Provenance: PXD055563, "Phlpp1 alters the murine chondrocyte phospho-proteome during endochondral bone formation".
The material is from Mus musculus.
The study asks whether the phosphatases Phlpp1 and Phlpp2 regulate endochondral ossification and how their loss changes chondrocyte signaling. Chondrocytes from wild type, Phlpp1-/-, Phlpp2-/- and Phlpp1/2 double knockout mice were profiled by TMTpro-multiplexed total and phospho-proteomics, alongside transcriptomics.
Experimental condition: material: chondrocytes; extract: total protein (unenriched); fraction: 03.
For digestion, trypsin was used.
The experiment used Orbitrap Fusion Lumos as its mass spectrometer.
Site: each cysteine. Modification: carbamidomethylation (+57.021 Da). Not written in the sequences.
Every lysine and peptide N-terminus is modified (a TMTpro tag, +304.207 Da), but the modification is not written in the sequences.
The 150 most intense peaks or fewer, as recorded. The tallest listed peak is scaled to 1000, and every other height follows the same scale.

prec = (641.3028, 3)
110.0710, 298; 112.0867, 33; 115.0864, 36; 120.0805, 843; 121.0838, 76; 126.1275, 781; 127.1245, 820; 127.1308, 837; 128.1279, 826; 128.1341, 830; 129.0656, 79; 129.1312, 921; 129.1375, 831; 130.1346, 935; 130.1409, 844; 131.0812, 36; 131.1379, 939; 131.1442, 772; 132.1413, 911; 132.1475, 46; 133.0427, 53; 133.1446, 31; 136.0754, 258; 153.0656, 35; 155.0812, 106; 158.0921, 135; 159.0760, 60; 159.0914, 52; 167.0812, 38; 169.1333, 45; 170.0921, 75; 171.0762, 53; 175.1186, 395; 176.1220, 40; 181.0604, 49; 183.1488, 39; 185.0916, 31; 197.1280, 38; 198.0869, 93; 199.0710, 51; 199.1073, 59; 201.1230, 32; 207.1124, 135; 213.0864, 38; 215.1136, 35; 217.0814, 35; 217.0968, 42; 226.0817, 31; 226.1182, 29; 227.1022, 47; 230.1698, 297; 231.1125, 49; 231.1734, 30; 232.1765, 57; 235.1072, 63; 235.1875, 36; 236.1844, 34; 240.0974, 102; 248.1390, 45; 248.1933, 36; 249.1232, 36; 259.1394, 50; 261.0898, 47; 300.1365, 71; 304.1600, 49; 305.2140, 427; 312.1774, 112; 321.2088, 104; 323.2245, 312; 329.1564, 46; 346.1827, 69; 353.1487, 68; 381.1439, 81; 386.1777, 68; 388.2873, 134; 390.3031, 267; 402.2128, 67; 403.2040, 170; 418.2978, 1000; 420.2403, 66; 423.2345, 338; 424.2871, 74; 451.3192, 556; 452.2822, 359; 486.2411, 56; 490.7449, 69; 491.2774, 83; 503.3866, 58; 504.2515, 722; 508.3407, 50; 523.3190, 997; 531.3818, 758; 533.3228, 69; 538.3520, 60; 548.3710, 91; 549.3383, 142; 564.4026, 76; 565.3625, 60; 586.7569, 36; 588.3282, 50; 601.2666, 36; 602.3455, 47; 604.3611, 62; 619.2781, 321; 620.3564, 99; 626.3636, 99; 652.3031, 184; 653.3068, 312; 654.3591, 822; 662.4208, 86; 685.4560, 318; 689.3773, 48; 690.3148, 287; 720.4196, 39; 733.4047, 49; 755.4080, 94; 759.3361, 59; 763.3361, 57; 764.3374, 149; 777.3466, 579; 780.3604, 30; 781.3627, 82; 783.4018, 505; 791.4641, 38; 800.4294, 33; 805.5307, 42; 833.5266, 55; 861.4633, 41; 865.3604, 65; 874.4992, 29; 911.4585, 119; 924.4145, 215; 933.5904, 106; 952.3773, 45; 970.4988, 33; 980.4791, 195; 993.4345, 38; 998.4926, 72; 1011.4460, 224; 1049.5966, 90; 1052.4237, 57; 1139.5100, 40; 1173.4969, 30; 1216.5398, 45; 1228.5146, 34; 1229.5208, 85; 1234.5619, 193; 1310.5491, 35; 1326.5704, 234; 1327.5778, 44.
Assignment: FAMEQSFSADTGGGGR, probability 0.99
Modifications: only the fixed ones
Chemical formula: C75[13C]7H125N21[15N]2O28S
Explained intensity: 65%
Bonds covered: 13 of 15
Protein: E3 ubiquitin-protein ligase UBR4 (Ubr4, A2AN08)
Precursor neutral mass: 1920.887 Da
Order taken from the database: none
Peak labels: R-NH3 immonium 112.0867 | F immonium 120.0805 | F immonium isotope 121.0838 | reporter 126.1275 | reporter 127.1245 | reporter 127.1308 | reporter 128.1279 | reporter 128.1341 | reporter 129.1312 | reporter 129.1375 | reporter 130.1346 | reporter 130.1409 | internal SA-CO 131.0812 | reporter 131.1379 | reporter 131.1442 | reporter 132.1413 | reporter 132.1475 | reporter 133.1446 | y1-NH3 158.0921 | internal SA 159.0760 | y1 175.1186 | y1 isotope 176.1220 | internal DT-H2O 199.0710 | internal SF-CO 207.1124 | y2-NH3 215.1136 | internal DT 217.0814 | internal SF-H2O 217.0968 | internal SF 235.1072 | internal ME 261.0898 | whole tag 305.2140 | y4-NH3 329.1564 | y4 346.1827 | y5-NH3 386.1777 | y5 403.2040 | a1 424.2871 | b1 452.2822 | y6-H2O 486.2411 | y6 504.2515 | b2 523.3190 | y7-H2O 601.2666 | y7 619.2781 | a3 626.3636 | b3 654.3591 | y8 690.3148 | a4 755.4080 | y9-H2O 759.3361 | y9 777.3466 | b4 783.4018 | b5 911.4585 | y10 924.4145 | a6 970.4988 | b6-H2O 980.4791 | y11-H2O 993.4345 | b6 998.4926 | y11 1011.4460 | y12 1139.5100